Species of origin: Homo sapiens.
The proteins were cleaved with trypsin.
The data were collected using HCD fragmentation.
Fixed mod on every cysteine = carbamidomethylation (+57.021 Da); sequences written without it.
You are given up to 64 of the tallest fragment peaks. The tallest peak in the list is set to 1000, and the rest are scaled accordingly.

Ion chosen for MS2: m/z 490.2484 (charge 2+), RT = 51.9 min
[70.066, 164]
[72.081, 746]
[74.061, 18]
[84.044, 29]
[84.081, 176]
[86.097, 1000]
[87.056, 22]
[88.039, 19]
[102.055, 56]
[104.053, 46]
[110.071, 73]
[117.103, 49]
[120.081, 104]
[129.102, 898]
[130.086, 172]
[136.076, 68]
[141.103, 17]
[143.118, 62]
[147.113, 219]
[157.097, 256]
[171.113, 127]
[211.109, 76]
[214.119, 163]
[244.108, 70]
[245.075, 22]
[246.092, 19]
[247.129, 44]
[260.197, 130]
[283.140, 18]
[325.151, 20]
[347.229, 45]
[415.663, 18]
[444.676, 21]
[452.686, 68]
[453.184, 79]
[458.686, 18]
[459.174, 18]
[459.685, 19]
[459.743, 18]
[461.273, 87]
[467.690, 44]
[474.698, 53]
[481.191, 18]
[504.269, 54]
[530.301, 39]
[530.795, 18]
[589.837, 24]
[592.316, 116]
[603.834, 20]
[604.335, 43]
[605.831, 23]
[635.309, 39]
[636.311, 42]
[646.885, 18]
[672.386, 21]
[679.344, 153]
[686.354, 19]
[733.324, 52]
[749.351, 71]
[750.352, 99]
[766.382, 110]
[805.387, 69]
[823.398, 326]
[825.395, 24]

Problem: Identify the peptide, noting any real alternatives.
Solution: [+43.0058]-LGSSMNSIK
Estimated confidence: very strong, 99%

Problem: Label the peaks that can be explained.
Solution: 84.081 immonium K-NH3 | 86.097 immonium L/I | 87.056 immonium N | 104.053 immonium M | 129.102 a1 | 130.086 y1-NH3 | 147.113 y1 | 157.097 b1 | 214.119 b2 | 246.092 MN internal | 260.197 y2 | 283.140 b3-H2O | 347.229 y3 | 461.273 y4 | 592.316 y5 | 679.344 y6 | 749.351 y7-NH3 | 766.382 y7 | 805.387 y8-H2O | 823.398 y8

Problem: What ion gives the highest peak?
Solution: m/z 86.097 is labelled immonium L/I, which refers to the immonium ion of leucine or isoleucine.

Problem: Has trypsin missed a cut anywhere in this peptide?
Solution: No missed sites.

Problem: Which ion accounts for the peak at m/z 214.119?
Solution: m/z 214.119 = b2; the first 2 residues (LG), charge 1+.

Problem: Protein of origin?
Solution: ERC protein 2 (ERC2, O15083), residues 175 to 183.